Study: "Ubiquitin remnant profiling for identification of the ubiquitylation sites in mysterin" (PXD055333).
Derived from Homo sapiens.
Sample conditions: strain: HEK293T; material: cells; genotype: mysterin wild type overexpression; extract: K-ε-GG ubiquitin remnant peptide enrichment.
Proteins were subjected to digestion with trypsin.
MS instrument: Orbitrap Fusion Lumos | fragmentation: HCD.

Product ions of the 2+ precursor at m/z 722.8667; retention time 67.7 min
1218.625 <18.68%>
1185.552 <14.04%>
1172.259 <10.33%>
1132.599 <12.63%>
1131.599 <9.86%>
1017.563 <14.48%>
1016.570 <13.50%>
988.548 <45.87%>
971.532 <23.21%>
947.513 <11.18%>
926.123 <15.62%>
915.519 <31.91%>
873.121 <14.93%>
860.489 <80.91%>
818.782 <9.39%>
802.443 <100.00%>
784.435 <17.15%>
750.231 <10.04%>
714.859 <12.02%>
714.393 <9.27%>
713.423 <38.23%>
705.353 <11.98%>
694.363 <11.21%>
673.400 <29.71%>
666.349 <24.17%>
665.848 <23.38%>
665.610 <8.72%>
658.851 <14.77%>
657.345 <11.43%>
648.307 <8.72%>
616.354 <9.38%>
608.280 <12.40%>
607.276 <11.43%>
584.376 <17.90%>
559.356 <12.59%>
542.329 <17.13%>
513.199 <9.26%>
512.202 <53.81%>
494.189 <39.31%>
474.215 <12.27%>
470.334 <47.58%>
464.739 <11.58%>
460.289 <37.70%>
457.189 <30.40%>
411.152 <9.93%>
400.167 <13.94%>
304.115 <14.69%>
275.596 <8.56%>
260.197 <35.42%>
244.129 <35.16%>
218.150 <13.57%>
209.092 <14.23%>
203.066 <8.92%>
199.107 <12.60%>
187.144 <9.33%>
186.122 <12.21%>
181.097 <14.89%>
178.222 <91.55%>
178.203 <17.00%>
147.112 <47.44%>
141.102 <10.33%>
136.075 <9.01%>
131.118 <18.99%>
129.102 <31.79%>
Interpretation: EPSDTIENVK[GG]AK
Estimated confidence: 99%
Calculated monoisotopic mass: 1443.7205 Da; Explained intensity: 35%; Cleavages seen: 10 of 11
Identified fragments: 147.112 is y1 | 218.150 is y2 | 460.289 is y3 | 559.356 is y4 | 673.400 is y5 | 802.443 is y6 | 915.519 is y7 | 1016.570 is y8 | 1131.599 is y9 | 1218.625 is y10 | 129.102 is y1-H2O | 542.329 is y4-NH3 | 784.435 is y6-H2O | 209.092 is b2-H2O | 411.152 is b4-H2O | 512.202 is b5-H2O | 199.107 is a2 | 304.115 is int(SDT) | 1132.599 is y9 isotope